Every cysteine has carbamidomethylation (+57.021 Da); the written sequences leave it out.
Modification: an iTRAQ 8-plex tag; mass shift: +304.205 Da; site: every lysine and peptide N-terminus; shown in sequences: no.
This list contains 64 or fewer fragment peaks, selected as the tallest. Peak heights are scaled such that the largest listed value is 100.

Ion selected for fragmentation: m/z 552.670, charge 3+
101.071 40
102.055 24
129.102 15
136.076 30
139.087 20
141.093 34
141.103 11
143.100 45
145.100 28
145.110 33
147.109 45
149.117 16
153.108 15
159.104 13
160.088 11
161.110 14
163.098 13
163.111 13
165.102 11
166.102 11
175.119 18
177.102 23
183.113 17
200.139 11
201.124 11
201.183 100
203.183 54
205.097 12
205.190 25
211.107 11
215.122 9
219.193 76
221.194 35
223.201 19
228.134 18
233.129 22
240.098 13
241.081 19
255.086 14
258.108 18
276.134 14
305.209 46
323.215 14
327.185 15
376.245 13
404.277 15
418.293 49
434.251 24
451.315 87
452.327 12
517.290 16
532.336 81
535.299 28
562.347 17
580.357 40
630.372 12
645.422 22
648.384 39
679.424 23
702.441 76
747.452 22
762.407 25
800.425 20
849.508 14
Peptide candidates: {"LNLGFQVEK": "firm, 99%"}
Modified residues: only the fixed ones
Molecular formula: C62[13C]14H126N18[15N]2O20
Calculated mass: 1654.9868 Da
Matched intensity: 31%
Organism: Microcystis aeruginosa
Precursor neutral mass: 1654.988 Da
Residues the ladder does not order: none
Explained peaks: 101.071 Imm-Q | 102.055 Imm-E | 305.209 intact tag | 418.293 b1 | 451.315 y1 | 532.336 b2 | 562.347 y2-H2O | 580.357 y2 | 645.422 b3 | 679.424 y3 | 702.441 b4 | 849.508 b5

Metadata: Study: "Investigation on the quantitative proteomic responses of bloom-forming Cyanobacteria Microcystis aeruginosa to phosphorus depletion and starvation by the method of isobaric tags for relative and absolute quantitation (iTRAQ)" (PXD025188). The specimen is from Microcystis aeruginosa. The study asks how phosphorus limitation changes the proteome of the bloom-forming cyanobacterium Microcystis aeruginosa FACHB-905 and its microcystin production. Cultures were grown for 7 days at 5.4, 0.054 or 0 mg/L phosphorus, and biological replicates were combined in one 8-plex iTRAQ experiment. The runs are the 15 SCX fractions of that single labelled mixture. Cells ground in liquid nitrogen, TCA/acetone precipitation, SDT lysis, FASP trypsin digestion, 8-plex iTRAQ labelling, pooled, SCX fractionation into 15 fractions, C18 nanoLC-MS/MS (60 min) on Q Exactive, positive mode, top-10 HCD. Sample details: strain: FACHB-905; material: cells; medium: BG-11 with varied phosphorus; time: 7 days; mixed conditions: phosphorus 5.4 mg/L (2 replicates), 0.054 mg/L (3 replicates), 0 mg/L (3 replicates); fraction: SCX fraction 6. Protease for the digest: trypsin. Instrument: Q Exactive HF, HCD.